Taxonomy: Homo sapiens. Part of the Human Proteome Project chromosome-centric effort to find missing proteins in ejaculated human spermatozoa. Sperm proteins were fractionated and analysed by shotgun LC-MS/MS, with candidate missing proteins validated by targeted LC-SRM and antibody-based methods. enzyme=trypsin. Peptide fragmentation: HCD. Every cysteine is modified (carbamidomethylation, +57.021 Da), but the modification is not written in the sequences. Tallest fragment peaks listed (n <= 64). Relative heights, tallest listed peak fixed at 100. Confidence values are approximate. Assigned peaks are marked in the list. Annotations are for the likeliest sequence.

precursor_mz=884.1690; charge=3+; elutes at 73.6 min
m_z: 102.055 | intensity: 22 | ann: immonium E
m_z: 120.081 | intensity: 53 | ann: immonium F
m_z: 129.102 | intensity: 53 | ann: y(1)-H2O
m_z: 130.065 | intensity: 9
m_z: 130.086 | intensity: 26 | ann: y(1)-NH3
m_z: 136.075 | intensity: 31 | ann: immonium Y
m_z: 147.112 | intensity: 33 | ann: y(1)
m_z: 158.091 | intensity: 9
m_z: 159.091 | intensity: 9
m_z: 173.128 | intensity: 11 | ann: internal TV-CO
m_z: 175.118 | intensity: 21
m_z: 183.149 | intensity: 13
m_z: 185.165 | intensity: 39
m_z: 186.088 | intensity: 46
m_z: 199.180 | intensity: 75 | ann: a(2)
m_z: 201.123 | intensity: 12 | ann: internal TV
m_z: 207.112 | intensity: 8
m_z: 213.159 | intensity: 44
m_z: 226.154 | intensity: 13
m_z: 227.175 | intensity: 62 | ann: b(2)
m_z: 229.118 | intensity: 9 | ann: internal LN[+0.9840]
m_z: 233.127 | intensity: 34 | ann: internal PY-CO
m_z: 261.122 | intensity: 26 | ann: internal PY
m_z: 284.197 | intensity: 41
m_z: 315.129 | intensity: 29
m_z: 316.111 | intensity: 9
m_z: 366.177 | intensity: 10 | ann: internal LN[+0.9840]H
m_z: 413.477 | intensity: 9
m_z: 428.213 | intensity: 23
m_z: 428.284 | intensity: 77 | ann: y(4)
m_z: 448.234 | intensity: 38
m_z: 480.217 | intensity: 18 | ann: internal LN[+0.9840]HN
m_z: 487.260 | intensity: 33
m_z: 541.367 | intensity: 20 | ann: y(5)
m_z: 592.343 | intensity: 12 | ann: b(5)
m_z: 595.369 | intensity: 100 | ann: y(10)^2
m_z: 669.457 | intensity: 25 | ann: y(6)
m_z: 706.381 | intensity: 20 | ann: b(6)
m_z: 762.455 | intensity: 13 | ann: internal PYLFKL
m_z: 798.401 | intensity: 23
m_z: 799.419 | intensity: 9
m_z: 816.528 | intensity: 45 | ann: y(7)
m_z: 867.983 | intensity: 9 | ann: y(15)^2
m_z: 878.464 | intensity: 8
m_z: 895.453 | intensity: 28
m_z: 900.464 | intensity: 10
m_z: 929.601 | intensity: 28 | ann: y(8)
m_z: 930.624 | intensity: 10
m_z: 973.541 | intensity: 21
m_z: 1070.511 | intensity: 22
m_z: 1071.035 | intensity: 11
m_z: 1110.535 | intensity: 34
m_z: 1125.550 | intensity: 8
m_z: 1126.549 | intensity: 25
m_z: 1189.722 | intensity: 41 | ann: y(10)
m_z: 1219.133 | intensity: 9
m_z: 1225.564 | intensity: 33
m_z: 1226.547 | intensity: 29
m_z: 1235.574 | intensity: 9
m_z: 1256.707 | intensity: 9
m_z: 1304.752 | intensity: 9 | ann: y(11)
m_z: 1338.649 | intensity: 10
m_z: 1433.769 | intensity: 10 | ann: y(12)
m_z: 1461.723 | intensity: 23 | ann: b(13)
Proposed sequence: LILN[+0.9840]HNPLTTVEDPYLFKLPALK
ID confidence: 95%
Alternative assignments: LILNHN[+0.9840]PLTTVEDPYLFKLPALK (5%)
Positional isomers that this scan does not fully resolve.
Mods: deamidation on N4
Matched intensity: 56%